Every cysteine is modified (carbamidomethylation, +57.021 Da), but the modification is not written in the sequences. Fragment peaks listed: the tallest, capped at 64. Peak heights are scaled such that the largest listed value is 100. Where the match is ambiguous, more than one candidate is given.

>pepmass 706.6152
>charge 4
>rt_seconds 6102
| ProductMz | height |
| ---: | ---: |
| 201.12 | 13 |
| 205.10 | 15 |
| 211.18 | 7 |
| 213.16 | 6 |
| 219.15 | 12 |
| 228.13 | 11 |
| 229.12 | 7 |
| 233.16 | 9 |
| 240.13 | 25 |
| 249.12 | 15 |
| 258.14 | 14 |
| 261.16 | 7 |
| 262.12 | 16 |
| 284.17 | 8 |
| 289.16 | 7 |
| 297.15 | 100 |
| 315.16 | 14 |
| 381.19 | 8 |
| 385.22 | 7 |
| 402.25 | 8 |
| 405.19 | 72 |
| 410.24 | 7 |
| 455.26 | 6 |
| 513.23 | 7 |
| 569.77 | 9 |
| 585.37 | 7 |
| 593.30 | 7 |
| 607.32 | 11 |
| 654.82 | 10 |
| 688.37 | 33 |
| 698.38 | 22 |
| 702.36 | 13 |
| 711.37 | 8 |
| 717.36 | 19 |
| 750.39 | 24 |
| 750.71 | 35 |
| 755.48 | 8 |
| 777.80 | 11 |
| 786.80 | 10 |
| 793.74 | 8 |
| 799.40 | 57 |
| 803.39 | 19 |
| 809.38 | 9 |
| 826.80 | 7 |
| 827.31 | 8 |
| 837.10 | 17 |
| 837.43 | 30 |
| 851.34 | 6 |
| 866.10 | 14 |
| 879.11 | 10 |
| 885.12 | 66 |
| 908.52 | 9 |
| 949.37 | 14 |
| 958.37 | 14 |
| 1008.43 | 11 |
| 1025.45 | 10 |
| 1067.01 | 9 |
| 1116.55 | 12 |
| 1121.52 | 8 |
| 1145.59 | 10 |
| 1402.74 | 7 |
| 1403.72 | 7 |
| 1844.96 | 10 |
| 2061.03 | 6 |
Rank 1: GIGSLFVTNDREIIGILTDTDMMRR (0.99)
Chemical formula: C120H203N35O39S2; Share of listed intensity explained: 64%; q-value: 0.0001; Protein: CBS domain-containing protein (NITMOv2_1775, A0A0K2GB69); Protein positions: 34-58; Taxon: Nitrospira moscoviensis
Fragment assignments: 201.12 (internal-SL) | 228.13 (b3) | 233.16 (internal-LF-CO) | 240.13 (internal-IGS-H2O) | 258.14 (internal-IGS) | 261.16 (internal-LF) | 297.15 (y4++) | 315.16 (b4) | 405.19 (y6++) | 410.24 (b5-H2O) | 513.23 (y8++) | 569.77 (y9++) | 593.30 (y4) | 607.32 (y15+++) | 654.82 (y11++) | 702.36 (p-NH3++++) | 711.37 (y12++) | 717.36 (y18+++) | 750.39 (y19+++) | 799.40 (y20+++) | 809.38 (y6) | 837.10 (y21+++) | 837.43 (y21+++ M+1) | 866.10 (y22+++) | 885.12 (y23+++) | 1008.43 (y8-NH3) | 1025.45 (y8) | 1067.01 (y18-NH3++) | 1116.55 (y19-NH3++) | 1121.52 (y9-NH3) | 1402.74 (b13) | 1403.72 (y12-H2O)

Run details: Sample origin: Nitrospira moscoviensis. Recorded for this sample: run type: fraction series; strain: M-1; genome: NZ_CP011801.1; material: cells; medium: NOB mineral salts medium with nitrite; setting: membrane bioreactor, steady state; extract: soluble protein fraction, high pH reversed-phase fractionated; fraction: high pH fraction 7. Proteins were cut into peptides with trypsin. The data come from Q Exactive.